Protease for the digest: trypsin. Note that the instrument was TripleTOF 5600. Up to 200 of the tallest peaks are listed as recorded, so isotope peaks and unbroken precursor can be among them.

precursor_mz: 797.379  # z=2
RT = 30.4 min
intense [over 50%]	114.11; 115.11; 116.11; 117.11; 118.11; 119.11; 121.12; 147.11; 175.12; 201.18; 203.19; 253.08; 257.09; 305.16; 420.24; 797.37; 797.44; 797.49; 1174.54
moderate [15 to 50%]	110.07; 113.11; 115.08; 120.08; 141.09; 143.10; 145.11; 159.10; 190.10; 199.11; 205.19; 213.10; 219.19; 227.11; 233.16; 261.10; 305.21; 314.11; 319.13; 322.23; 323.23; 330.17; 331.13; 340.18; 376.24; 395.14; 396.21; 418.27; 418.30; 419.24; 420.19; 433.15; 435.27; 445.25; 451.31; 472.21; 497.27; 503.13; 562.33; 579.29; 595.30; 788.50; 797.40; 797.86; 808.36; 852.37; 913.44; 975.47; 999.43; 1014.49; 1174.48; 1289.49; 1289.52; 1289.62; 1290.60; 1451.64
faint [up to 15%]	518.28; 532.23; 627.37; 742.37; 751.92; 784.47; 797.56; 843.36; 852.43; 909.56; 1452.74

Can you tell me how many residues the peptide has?
10 residues in total.

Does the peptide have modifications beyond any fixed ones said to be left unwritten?
Yes, an iTRAQ 8-plex tag on the N-terminus, carbamidomethylation on C2 and carbamidomethylation on C7.

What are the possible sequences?
(itraq8)-DC(cam)TGNFC(cam)LFR - 99%

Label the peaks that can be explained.
ion	m/z
reporter ion	117.11
reporter ion	115.11
reporter ion	116.11
y1	175.12
reporter ion	119.11
reporter ion	121.12
reporter ion	114.11
reporter ion	118.11
b1	420.24
parent++	797.37
y2-NH3	305.16
y9	1174.54
reporter ion	113.11
y4	595.30
y7	913.44
y3	435.27
cleaved tag	305.21
y8	1014.49
b5	852.37
int(TGNF)	420.19
b6	999.43
int(C(cam)TGN)	433.15
y5	742.37

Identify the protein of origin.
Serotransferrin (Tf, P12346), residues 633 to 642; the same sequence is also encoded elsewhere (other genes: 1).